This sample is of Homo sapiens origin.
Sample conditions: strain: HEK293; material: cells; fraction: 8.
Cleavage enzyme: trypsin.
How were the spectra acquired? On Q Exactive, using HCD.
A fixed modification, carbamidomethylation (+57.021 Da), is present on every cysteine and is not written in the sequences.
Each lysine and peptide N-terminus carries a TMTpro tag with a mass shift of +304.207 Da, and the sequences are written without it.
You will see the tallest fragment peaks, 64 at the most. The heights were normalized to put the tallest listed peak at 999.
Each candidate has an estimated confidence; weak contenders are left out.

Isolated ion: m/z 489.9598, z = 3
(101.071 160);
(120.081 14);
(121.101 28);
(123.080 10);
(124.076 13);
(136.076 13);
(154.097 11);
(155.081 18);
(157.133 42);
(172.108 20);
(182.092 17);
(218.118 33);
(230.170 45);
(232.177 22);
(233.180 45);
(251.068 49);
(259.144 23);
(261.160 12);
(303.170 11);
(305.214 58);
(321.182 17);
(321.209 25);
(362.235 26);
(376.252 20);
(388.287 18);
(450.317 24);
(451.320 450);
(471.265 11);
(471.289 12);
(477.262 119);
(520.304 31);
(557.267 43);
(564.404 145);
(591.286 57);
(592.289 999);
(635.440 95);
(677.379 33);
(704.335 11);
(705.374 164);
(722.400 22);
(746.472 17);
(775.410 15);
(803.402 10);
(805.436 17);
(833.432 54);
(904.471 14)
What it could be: {"GDDLQAIK": "99%"}
Calculated mass: 1466.8590 Da; Bond coverage: 7 of 7; Observed mass: 1466.858 Da; Stretches of unproven order: none
Peak annotations:
m/z 451.320: y1
m/z 564.404: y2
m/z 635.440: y3
m/z 362.235: b1
m/z 477.262: b2
m/z 592.289: b3
m/z 705.374: b4
m/z 833.432: b5
m/z 904.471: b6
m/z 746.472: y4-NH3
m/z 677.379: a4
m/z 805.436: a5
m/z 101.071: imm(Q)
m/z 305.214: cleaved tag